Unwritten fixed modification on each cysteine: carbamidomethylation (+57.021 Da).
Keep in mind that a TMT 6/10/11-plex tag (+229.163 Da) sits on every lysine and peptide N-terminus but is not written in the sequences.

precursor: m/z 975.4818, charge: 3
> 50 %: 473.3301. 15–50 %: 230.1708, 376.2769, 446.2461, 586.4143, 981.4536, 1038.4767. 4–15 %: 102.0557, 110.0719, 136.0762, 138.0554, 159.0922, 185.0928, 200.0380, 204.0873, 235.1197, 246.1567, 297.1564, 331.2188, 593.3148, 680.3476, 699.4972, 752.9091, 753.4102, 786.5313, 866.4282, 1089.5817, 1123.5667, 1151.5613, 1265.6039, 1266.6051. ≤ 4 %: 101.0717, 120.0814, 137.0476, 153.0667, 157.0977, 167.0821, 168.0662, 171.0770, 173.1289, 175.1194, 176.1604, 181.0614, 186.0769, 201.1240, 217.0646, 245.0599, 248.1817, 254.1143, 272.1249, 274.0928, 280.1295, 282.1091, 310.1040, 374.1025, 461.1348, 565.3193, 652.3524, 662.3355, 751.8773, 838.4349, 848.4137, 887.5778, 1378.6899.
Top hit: TDFSWDGINLS[Phospho]M[Oxidation]EDTTSILPK
How sure: 65%
Competing matches: TDFSWDGINLSM[Oxidation]EDT[Phospho]TSILPK - 30%
Positional isomers that this scan does not fully resolve.
From protein: Protein FAM131B (Fam131b, Q3TY60); Observed mass: 2923.424 Da
Peak annotations (first sequence): {"y1": 376.28, "y2": 473.33, "y3": 586.41, "y4": 699.50, "y5": 786.53, "y6": 887.58, "b1": 331.22, "b2": 446.25, "b3": 593.31, "b4": 680.35, "b5": 866.43, "b6": 981.45, "b7": 1038.48, "b8": 1151.56, "b9": 1265.60, "b10": 1378.69, "b4-H2O": 662.34, "b5-H2O": 848.41, "a3": 565.32, "a4": 652.35, "a5": 838.43, "a8": 1123.57, "int(SI-CO)": 173.13, "int(SI)": 201.12, "imm. E": 102.06, "imm. F": 120.08, "imm. W": 159.09, "intact tag": 230.17, "b9 13C": 1266.61}

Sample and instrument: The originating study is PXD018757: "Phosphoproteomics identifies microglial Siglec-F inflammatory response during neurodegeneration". Taxonomy: Mus musculus. Recorded for this sample: method: TMT labelled, phosphopeptide enrichment, LC-MS/MS. The sample was digested using trypsin. Fragmentation by HCD.